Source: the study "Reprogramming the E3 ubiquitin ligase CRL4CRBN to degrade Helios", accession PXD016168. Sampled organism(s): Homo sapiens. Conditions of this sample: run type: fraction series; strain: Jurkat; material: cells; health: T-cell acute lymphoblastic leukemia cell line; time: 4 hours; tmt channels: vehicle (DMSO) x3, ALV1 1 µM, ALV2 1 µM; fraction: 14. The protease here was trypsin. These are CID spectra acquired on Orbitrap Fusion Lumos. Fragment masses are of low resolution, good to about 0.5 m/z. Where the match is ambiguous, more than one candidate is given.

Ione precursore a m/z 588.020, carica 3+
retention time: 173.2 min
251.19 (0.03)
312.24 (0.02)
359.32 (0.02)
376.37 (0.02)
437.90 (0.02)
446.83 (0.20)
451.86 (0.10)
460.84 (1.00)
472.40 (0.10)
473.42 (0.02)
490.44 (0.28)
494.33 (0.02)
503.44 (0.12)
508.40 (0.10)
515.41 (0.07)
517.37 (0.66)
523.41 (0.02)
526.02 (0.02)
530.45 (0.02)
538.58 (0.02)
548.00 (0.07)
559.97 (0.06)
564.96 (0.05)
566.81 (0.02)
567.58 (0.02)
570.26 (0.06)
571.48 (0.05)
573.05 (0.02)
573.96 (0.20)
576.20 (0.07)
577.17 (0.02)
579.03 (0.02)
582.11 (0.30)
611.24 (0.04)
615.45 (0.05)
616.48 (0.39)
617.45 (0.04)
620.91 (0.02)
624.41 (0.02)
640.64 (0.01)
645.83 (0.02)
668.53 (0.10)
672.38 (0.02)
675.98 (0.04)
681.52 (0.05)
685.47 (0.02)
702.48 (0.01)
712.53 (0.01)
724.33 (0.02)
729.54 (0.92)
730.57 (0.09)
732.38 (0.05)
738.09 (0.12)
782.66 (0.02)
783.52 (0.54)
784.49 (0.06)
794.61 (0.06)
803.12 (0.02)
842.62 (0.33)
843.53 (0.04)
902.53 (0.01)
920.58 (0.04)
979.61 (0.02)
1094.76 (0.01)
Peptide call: (+229.16)-EIPVDHLITNIIR, high
Chemical formula: C77[13C]4H137N20[15N]O22; Explained intensity: 83%; Residues whose order the peaks leave open: P3-V4
Explained peaks: 515.41 (y4), 616.48 (y5), 729.54 (y6), 842.62 (y7), 979.61 (y8), 490.44 (y8++), 1094.76 (y9), 548.00 (y9++), 359.32 (b1), 472.40 (b2), 668.53 (b4), 783.52 (b5), 920.58 (b6), 460.84 (b6++), 517.37 (b7++), 573.96 (b8++), 624.41 (b9++), 681.52 (b10++), 738.09 (b11++), 794.61 (b12++), 451.86 (b6-H2O++), 508.40 (b7-H2O++), 564.96 (b8-H2O++), 615.45 (b9-H2O++), 582.11 (precursor-H2O+++), 473.42 (b2 isotope), 617.45 (y5 isotope), 730.57 (y6 isotope), 784.49 (b5 isotope), 843.53 (y7 isotope)